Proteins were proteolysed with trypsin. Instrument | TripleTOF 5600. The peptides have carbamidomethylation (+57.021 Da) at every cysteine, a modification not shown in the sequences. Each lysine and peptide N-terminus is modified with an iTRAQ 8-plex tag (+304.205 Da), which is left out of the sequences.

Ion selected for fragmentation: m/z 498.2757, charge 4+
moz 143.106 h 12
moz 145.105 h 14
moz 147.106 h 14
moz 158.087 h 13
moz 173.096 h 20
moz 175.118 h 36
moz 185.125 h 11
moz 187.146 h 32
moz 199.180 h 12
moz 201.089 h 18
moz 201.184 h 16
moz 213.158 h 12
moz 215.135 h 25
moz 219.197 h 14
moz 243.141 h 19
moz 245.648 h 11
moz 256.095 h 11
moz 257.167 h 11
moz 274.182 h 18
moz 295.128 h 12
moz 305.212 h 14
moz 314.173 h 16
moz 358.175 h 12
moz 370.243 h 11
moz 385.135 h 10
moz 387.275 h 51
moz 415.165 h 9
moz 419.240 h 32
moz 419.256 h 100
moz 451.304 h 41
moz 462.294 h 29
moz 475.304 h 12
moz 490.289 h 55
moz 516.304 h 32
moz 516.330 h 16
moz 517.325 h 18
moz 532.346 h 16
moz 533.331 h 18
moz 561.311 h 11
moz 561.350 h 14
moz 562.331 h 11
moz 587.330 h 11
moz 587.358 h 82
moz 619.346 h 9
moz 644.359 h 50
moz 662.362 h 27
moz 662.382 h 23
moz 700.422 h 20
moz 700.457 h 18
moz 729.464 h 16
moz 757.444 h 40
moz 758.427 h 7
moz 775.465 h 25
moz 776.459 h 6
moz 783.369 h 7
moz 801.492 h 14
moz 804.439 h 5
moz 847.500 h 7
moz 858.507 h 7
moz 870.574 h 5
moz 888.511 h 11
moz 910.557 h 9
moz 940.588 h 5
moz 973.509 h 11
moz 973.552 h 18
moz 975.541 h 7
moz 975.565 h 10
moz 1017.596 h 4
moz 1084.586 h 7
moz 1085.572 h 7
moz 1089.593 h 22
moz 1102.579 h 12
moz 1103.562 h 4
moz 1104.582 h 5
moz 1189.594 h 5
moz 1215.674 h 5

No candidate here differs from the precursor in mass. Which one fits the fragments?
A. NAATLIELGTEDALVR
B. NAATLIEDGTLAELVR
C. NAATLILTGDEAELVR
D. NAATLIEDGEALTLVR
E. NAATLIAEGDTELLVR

NAATLIEDGTLAELVR, labeled B. Matching b and y ions: 10 for A, 15 for B, 11 for C, 12 for D and 9 for E.

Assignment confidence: 99%
Fragment assignments: 175.118 (y1+), 201.089 (int(AE)), 274.182 (y2+), 305.212 (whole tag), 314.173 (int(LAE)), 370.243 (y3-NH3+), 387.275 (y3+), 419.256 (b1+), 462.294 (a2+), 490.289 (b2+), 516.304 (y4+), 533.331 (a3+), 587.358 (y5+), 644.359 (b4-H2O+), 662.382 (b4+), 700.422 (y6+), 757.444 (b5-H2O+), 758.427 (b5-NH3+), 775.465 (b5+), 801.492 (y7+), 858.507 (y8+), 1017.596 (b7+), 1102.579 (y10+), 1215.674 (y11+)